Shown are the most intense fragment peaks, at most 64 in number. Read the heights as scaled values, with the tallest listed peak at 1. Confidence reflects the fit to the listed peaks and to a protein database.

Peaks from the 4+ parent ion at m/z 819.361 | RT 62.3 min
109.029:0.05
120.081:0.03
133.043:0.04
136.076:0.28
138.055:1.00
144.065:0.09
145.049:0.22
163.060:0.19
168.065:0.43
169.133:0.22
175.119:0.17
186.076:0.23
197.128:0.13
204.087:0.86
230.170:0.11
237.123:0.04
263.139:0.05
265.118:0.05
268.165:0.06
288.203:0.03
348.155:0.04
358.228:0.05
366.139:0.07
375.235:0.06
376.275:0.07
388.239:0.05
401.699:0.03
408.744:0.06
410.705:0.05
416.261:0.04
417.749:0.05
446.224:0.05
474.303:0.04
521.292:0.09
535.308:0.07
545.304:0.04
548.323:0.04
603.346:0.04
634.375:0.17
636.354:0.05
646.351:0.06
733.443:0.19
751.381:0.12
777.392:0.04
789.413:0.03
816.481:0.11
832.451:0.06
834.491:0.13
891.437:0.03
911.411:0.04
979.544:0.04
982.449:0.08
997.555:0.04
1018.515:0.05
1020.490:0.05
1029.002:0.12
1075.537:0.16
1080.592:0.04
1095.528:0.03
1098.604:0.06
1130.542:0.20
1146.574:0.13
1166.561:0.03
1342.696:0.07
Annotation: 175.119: y1, 288.203: y2, 416.261: y3, 545.304: y4, 646.351: y5, 777.392: y6, 891.437: y7, 446.224: y7++, 388.239: b2, 535.308: b3, 636.354: b4, 751.381: b5, 911.411: b6, 982.449: b7, 1095.528: b8, 1166.561: b9, 138.055: HexNAc fragment, 144.065: HexNAc fragment, 168.065: HexNAc-2H2O, 186.076: HexNAc-H2O, 204.087: HexNAc, 366.139: HexHexNAc, 1029.002: Y0++, 1130.542: Y1++, 120.081: imm. F, 133.043: imm. C(cam), 230.170: intact tag
Hits:
#1 [TMT6plex]-GTFTDC[Carbamidomethyl]ALAN[Glycan:HexNAc2Hex5]MTEQIR selected as M+1 - 0.90
PTMs: a TMT 6/10/11-plex tag on the N-terminus, carbamidomethylation on C6 and an N-glycan of composition HexNAc2Hex5 on N10 | Formula: C129[13C]4H218N25[15N]O64S2 | Theoretical neutral mass: 3272.4149 Da | Bonds covered: 14 of 15 | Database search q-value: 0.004 | Source protein: Collagen alpha-2(VI) chain (COL6A2, P12110) | Location: 131-146 | Taxon: Homo sapiens | Precursor neutral mass: 3273.415 Da (M+1 peak) | Residues whose order the peaks leave open: G1-T2

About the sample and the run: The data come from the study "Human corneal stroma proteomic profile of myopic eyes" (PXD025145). The sample analysed here came from Homo sapiens. Cross-sectional case-control study comparing the corneal stroma proteome of eyes with low versus high myopia, using lenticules removed during small incision lenticule extraction surgery. Nine eyes per group were pooled into three mixtures per group, labelled with TMT and analysed together in one multiplex split into fractions; key proteins were validated by PRM. Protease used: trypsin. How were the spectra acquired? On Q Exactive, using HCD.